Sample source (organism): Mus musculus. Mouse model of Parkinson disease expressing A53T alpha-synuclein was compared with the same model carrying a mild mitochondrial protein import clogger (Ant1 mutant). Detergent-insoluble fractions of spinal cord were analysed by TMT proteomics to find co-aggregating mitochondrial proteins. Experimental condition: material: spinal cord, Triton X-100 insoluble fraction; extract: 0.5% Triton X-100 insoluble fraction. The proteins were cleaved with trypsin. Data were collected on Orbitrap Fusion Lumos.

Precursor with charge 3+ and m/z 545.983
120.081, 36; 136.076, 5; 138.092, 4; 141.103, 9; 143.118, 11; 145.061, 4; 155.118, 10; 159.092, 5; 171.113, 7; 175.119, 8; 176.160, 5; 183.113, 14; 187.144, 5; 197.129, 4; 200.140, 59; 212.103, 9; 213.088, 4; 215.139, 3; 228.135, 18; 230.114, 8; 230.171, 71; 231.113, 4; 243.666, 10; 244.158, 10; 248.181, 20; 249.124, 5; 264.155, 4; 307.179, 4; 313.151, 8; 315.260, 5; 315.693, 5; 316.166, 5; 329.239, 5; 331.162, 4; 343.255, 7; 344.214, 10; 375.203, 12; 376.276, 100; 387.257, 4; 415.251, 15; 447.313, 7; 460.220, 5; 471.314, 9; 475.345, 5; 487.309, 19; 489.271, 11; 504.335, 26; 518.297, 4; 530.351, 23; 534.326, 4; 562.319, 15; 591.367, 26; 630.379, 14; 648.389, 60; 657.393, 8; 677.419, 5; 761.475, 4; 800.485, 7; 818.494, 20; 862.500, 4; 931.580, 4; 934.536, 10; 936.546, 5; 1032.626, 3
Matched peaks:
m/z 120.081: imm F
m/z 143.118: internal-LG-28
m/z 145.061: internal-GS
m/z 171.113: internal-LG
m/z 187.144: internal-TL-28
m/z 197.129: internal-TL-18
m/z 200.140: a2
m/z 212.103: internal-TQ-18
m/z 215.139: internal-TL
m/z 228.135: b2
m/z 230.114: internal-TQ
m/z 230.171: tag ion
m/z 231.113: internal-FT-18
m/z 244.158: y2-17^2+
m/z 249.124: internal-FT
m/z 313.151: internal-TQT-18
m/z 315.693: y4-18^2+
m/z 331.162: internal-TQT
m/z 375.203: b3
m/z 376.276: y1
m/z 487.309: y2-17
m/z 504.335: y2
m/z 591.367: y3
m/z 630.379: y4-18
m/z 648.389: y4
m/z 761.475: y5
m/z 800.485: y6-18
m/z 818.494: y6
m/z 931.580: y7
m/z 1032.626: y8
Candidates, best first:
* NLFTQTLGLGSQK(+229.16), 99%
Mods: a TMT 6/10/11-plex tag on K13
Molecular formula: C70[13C]4H123N18[15N]O22
Intensity explained: 68%
Cleavages seen: 10 of 12
Protein's organism: Mus musculus
Order not shown by the fragments: N1-L2, T4-Q5